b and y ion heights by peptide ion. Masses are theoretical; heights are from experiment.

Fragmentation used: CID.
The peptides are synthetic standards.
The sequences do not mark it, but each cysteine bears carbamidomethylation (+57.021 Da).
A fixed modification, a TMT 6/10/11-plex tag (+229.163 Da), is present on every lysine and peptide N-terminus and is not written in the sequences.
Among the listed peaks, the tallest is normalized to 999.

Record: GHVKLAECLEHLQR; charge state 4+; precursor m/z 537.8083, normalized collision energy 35
175.119	40	y1
262.163	20	b3++
277.164	90	y4++
294.197	80	b4+++
303.178	60	y2
331.892	90	b5+++
341.685	20	y5++
355.571	110	b6+++
362.178	20	y8+++
385.857	30	y9+++
398.227	210	y6++
416.262	130	y3
424.251	50	b2
440.792	190	b4++
451.929	999	b8+++
478.243	110	y7++
489.623	559	b9+++
497.334	210	b5++
523.319	270	b3
532.853	380	b6++
553.320	250	y4
575.661	20	y12+++
578.282	180	y9++
597.374	609	b7++
616.018	70	b12+++
621.347	40	y13+++
634.824	90	y10++
658.705	140	b13+++
677.389	569	b8++
682.363	160	y5
733.931	460	b9++
795.447	20	y6
798.453	150	b10++
813.453	20	y11++
955.478	10	y7
1084.520	10	y8

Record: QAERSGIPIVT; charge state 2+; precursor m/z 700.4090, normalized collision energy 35
219.134	10	y2
358.229	40	b1
429.266	100	b2
486.280	130	y9++
521.798	10	y10++
534.804	240	b8++
558.308	60	b3
591.346	519	b9++
599.376	10	y6
640.880	999	b10++
686.408	20	y7
714.410	20	b4
842.509	60	y8
858.463	20	b6
971.547	290	b7
1042.589	60	y10
1181.684	80	b9

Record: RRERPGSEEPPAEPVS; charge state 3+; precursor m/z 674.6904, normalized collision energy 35
271.690	40	b2++
302.171	81	y3
414.262	20	b4++
534.815	10	b7++
542.372	30	b2
599.304	151	y6
663.857	212	b9++
696.356	121	y7
712.384	30	b10++
760.910	10	b11++
796.429	222	b12++
860.950	999	b13++
959.011	40	b15++

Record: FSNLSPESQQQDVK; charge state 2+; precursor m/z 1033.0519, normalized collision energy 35
376.276	230	y1
377.239	90	b1
464.271	80	b2
475.344	659	y2
578.314	380	b3
590.371	110	y3
644.341	30	y9++
691.398	390	b4
718.430	120	y4
744.399	10	y11++
778.430	729	b5
844.936	30	y13++
846.488	120	y5
875.482	10	b6
974.547	70	y6
1004.525	290	b7
1061.579	310	y7
1091.557	70	b8
1190.621	40	y8
1219.616	120	b9
1287.674	999	y9
1347.674	100	b10
1374.706	420	y10
1475.733	80	b11
1487.790	100	y11
1590.760	599	b12
1601.833	50	y12
1688.865	80	y13
1689.828	200	b13

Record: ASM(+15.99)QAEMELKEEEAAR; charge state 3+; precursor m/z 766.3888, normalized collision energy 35
587.835	999	y8++
717.877	999	y10++
926.465	500	b12++
990.987	999	b13++

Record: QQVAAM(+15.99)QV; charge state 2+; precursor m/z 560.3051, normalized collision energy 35
246.145	324	y2
358.229	84	b1
393.180	521	y3
464.217	380	y4
486.287	197	b2
535.254	479	y5
585.356	661	b3
634.323	141	y6
656.393	732	b4
727.430	971	b5
762.381	56	y7
874.465	999	b6
1002.524	14	b7